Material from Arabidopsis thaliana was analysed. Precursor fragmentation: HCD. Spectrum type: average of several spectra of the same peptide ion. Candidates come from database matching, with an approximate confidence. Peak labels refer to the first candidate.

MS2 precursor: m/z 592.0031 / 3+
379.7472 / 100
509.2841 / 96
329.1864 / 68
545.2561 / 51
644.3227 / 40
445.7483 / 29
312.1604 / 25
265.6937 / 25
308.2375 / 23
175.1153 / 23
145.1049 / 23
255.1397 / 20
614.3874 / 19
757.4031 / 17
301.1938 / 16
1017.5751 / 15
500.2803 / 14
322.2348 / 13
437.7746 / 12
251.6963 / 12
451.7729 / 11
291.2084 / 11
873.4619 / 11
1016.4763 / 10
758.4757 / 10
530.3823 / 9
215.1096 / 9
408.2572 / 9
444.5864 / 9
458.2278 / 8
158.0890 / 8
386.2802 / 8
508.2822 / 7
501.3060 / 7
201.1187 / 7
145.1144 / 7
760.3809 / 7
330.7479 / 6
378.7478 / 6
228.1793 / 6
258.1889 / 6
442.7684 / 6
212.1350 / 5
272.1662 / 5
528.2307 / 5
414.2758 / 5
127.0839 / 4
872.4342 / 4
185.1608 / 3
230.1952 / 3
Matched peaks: tag ion = 145.1049, y1-NH3 = 158.0890, y1 = 175.1153, a1 = 230.1952, y2-NH3 = 255.1397, b1 = 258.1889, b2^2 = 265.6937, y2 = 272.1662, y3-NH3 = 312.1604, b3^2 = 322.2348, y3 = 329.1864, b4^2 = 379.7472, internal K[+144.1021]I = 386.2802, b5^2 = 408.2572, b6-H2O^2 = 442.7684, b6^2 = 451.7729, y4 = 458.2278, b7-H2O^2 = 500.2803, internal K[+144.1021]ID = 501.3060, b7^2 = 509.2841, y5-NH3 = 528.2307, b2 = 530.3823, y5 = 545.2561, y6 = 644.3227, y7 = 757.4031, y8 = 872.4342, y10 = 1016.4763
Hits:
1) [+144.1021]-LK[+144.1021]IDGSDIVSEGPR (0.99)
Elemental formula: C71[13C]6H132N20[15N]2O25; Monoisotopic mass: 1772.9876 Da; Backbone bonds with an ion: 13 of 13; Protein's organism: Arabidopsis thaliana